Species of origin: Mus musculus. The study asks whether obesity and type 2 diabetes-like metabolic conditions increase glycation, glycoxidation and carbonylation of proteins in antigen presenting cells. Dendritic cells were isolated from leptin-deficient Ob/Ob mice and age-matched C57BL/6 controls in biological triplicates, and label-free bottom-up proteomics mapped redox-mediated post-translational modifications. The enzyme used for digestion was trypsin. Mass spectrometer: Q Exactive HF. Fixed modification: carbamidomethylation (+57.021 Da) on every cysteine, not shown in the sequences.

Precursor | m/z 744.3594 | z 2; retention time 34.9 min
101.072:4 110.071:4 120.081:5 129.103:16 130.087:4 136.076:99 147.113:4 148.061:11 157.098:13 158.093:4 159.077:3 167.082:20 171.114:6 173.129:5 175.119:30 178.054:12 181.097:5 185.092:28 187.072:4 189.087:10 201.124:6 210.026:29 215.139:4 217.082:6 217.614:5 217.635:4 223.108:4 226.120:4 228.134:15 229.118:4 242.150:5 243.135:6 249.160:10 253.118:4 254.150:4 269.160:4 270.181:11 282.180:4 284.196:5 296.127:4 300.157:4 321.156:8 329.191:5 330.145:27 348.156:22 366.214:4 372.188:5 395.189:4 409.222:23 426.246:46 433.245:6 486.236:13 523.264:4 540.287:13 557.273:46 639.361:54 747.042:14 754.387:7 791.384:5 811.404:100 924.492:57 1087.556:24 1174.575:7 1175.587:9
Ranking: {"SEPSYIGDVNPPGR": "99%"}
Elemental formula: C64H98N18O23
Monoisotopic mass: 1486.7052 Da
Protein's organism: Mus musculus
Termini: one end was not made by the enzyme
Order not shown by the fragments: S1-E2, P12-G13
Fragment matches: 175.119 is y1, 329.191 is y3, 426.246 is y4, 540.287 is y5, 639.361 is y6, 754.387 is y7, 811.404 is y8, 924.492 is y9, 1087.556 is y10, 1174.575 is y11, 217.082 is b2, 158.093 is y1-NH3, 409.222 is y4-NH3, 523.264 is y5-NH3, 296.127 is b3-H2O, 189.087 is a2, 157.098 is internal-PS-CO, 167.082 is internal-PS-H2O, 171.114 is internal-IG, 185.092 is internal-PS, 330.145 is internal-PSY-H2O, 348.156 is internal-PSY, 136.076 is imm Y, 1175.587 is y11 M+1